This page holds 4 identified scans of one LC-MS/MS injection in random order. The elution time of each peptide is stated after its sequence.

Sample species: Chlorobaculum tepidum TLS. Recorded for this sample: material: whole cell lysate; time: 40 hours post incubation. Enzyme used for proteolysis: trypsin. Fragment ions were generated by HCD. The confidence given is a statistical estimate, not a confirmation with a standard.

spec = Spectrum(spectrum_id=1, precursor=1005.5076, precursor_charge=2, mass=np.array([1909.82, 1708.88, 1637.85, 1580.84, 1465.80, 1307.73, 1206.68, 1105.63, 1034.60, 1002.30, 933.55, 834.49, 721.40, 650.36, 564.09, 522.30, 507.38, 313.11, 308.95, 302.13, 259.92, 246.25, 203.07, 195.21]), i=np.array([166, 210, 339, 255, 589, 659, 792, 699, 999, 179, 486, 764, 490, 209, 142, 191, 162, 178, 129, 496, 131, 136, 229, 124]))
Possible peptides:
#1 SDVAGDGTTTATVLAQAIYR (confidence 99%)
Peak labels: 203.07: b2+, 302.13: b3+, 522.30: y4+, 650.36: y5+, 721.40: y6+, 834.49: y7+, 933.55: y8+, 1034.60: y9+, 1105.63: y10+, 1206.68: y11+, 1307.73: y12+, 1465.80: y14+, 1580.84: y15+, 1637.85: y16+, 1708.88: y17+
tR = 134.6 min

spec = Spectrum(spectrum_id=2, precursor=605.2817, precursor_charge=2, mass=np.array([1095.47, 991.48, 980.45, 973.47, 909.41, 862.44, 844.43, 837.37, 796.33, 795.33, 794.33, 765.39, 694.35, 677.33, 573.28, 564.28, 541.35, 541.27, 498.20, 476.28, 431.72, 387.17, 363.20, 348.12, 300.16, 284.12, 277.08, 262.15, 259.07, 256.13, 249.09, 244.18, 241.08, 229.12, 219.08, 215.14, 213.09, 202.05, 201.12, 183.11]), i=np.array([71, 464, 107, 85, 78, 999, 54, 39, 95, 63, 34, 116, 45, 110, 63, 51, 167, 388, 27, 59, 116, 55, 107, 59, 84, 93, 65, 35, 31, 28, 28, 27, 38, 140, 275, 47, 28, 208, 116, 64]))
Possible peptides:
#1 AM(ox)EPAW(diox)ITSR (confidence 90%)
Peak labels: 215.14: internal IT, 219.08: b2+, 249.09: internal M(ox)E-CO, 259.07: internal M(ox)E-H2O, 262.15: y2+, 277.08: internal M(ox)E, 284.12: b3-CH4SO+, 348.12: b3+, 363.20: y3+, 387.17: internal PAW(diox), 431.72: y7++, 476.28: y4+, 498.20: b5-H2O+, 573.28: parent-CH4SO++, 677.33: y5-NH3+, 694.35: y5+, 765.39: y6+, 844.43: y7-H2O+, 862.44: y7+, 973.47: y8-H2O+, 991.48: y8+
tR = 71.4 min

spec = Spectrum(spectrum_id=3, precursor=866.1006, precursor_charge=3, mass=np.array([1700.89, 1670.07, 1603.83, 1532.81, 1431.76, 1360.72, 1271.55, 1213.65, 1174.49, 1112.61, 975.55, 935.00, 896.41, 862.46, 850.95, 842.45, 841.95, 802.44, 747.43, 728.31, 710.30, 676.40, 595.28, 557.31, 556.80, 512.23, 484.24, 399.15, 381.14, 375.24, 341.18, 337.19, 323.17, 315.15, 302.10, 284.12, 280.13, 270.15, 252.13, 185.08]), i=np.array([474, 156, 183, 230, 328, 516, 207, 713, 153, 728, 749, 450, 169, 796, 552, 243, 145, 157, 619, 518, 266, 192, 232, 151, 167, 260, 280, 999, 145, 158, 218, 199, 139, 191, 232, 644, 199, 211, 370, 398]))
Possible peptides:
#1 PADDLTDPAPATAFTHLDATTVLSR (confidence 99%)
Peak labels: 252.13: internal PAT-H2O, 270.15: internal PAT, 284.12: b3+, 302.10: internal ADD, 337.19: internal PAPA, 341.18: internal APAT, 375.24: y3+, 381.14: b4-H2O+, 399.15: b4+, 484.24: a5+, 512.23: b5+, 556.80: y10++, 595.28: b6-H2O+, 676.40: y6+, 710.30: b7-H2O+, 728.31: b7+, 747.43: y7+, 841.95: y16-H2O++, 842.45: y16-H2O++ 13C, 850.95: y16++, 862.46: y8+, 935.00: y18++, 975.55: y9+, 1112.61: y10+, 1213.65: y11+, 1360.72: y12+, 1431.76: y13+, 1532.81: y14+, 1603.83: y15+, 1700.89: y16+
tR = 145.2 min

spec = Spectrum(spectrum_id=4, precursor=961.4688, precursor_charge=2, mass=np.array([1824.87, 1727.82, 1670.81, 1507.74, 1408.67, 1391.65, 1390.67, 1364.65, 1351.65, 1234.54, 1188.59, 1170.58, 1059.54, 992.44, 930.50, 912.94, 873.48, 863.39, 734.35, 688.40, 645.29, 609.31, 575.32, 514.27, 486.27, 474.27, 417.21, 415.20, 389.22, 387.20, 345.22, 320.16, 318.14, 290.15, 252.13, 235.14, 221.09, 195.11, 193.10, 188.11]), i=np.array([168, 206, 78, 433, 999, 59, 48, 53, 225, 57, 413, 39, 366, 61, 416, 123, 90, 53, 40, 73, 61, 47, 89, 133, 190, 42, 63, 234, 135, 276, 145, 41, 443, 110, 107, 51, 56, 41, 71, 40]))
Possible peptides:
#1 PPGYVGYEEGGQLTEAVR (confidence 99%)
Peak labels: 193.10: internal GY-CO, 195.11: b2+, 221.09: internal GY, 252.13: b3+, 318.14: internal PGY, 320.16: internal GYV, 345.22: y3+, 387.20: a4+, 415.20: b4+, 417.21: internal PGYV, 474.27: y4+, 486.27: a5+, 514.27: b5+, 575.32: y5+, 688.40: y6+, 734.35: b7+, 863.39: b8+, 873.48: y8+, 912.94: y17++, 930.50: y9+, 992.44: b9+, 1059.54: y10+, 1170.58: y11-H2O+, 1188.59: y11+, 1234.54: b12+, 1351.65: y12+, 1390.67: y13-H2O+, 1391.65: y13-NH3+, 1408.67: y13+, 1507.74: y14+, 1670.81: y15+, 1727.82: y16+, 1824.87: y17+
tR = 121.2 min